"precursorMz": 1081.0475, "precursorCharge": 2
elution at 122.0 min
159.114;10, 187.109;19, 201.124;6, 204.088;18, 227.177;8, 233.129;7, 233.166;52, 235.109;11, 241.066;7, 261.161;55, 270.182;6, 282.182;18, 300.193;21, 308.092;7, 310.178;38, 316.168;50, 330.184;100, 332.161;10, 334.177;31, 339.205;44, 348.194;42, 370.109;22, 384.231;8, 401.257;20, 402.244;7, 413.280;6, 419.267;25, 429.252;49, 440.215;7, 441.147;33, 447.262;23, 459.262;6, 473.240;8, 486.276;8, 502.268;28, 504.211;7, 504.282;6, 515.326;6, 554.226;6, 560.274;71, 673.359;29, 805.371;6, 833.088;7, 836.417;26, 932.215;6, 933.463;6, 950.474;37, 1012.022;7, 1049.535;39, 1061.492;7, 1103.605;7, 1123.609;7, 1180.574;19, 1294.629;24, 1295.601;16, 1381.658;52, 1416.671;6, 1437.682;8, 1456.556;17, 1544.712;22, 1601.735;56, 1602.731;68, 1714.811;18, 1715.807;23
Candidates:
  IFSVLGYSNMVNYISYYK (99%)
Modified residues: none
Theoretical neutral mass: 2160.0602 Da
Precursor error: +9.4 ppm
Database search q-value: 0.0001
Protein: Putative vitellogenin-2 (A0A4D5RG15)
Position in protein: 1335-1352
Measured neutral mass: 2160.080 Da
Order not fixed by the main ion series: I1-F2, Y17-K18
Ion assignments: 159.114 = int(SV-CO) | 187.109 = int(SV) | 201.124 = int(IS) | 233.166 = a2 | 235.109 = int(FS) | 261.161 = b2 | 270.182 = int(VLG) | 282.182 = int(SVL-H2O) | 300.193 = int(SVL) | 310.178 = y2 | 316.168 = int(FSV-H2O) | 330.184 = b3-H2O | 334.177 = int(FSV) | 348.194 = b3 | 419.267 = a4 | 429.252 = b4-H2O | 447.262 = b4 | 473.240 = y3 | 560.274 = y4 | 673.359 = y5 | 836.417 = y6 | 950.474 = y7 | 1049.535 = y8 | 1180.574 = y9 | 1294.629 = y10 | 1381.658 = y11 | 1544.712 = y12 | 1601.735 = y13 | 1602.731 = y13 isotope | 1714.811 = y14 | 1715.807 = y14 isotope

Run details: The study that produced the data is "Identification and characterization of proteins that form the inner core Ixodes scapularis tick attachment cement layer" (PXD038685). Species in the dataset: Ixodes scapularis and Oryctolagus cuniculus. The study identifies proteins forming the inner core layer of Ixodes scapularis attachment cement, aiming to find targets whose disruption would prevent tick feeding. Cement was isolated by laser-capture microdissection from cryosections of rabbit skin biopsies at sites where adult female ticks had been attached for 6 h or 24 h, and proteins were identified by LC-MS/MS, with unfed tick mouthparts used for comparison. Conditions of this sample: extract: urea protein extract, trypsin digest. For digestion, trypsin was used. These spectra were measured on Q Exactive HF.